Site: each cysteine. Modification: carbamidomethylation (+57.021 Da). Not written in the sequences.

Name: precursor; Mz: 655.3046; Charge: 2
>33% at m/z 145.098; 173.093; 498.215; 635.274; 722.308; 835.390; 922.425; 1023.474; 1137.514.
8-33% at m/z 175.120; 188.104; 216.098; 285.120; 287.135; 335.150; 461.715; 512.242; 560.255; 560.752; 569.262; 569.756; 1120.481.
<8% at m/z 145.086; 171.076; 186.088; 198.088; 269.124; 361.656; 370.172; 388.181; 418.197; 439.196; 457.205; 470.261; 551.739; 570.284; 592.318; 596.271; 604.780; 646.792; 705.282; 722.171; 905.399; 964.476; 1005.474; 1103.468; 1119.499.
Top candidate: TANTSLSHYCR, 0.99
Formula: C53H84N18O19S; Precursor mass error: +5.0 ppm; Share of listed intensity explained: 92%; Protein match: Ribulose bisphosphate carboxylase large chain (rbcL, O03042); Precursor neutral mass: 1308.595 Da; Peptide ends: one end was not made by the enzyme
Fragment annotation: y5 722.31 | y7 922.43 | y6 835.39 | a2 145.10 | y9 1137.51 | y8 1023.47 | y4 635.27 | b2 173.09 | y3 498.22 | NT internal 216.10 | y8^2+ 512.24 | y9-17^2+ 560.75 | y9^2+ 569.26 | NT-28 internal 188.10 | y2 335.15 | y1 175.12 | b3 287.14 | y9-17 1120.48 | y9-18^2+ 560.26 | y7^2+ 461.72 | y10^2+ 604.78 | b5-18 457.21 | AN internal 186.09 | NT-18 internal 198.09 | prec-17^2+ 646.79 | y5^2+ 361.66 | b4 388.18 | y10-17^2+ 596.27 | y9-18 1119.50 | y6^2+ 418.20 | b4-18 370.17 | y7-17 905.40 | b3-18 269.12 | y5-17 705.28 | b6-18 570.28

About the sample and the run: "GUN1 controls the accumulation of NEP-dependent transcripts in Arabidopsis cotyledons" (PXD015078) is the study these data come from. Organism: Arabidopsis thaliana. Experimental condition: strain: Col-0; genotype: wild type; material: seedlings (cotyledons); treatment: none (no lincomycin); time: 6 days after sowing; extract: soluble protein fraction. Digest: trypsin. Instrument | Q Exactive.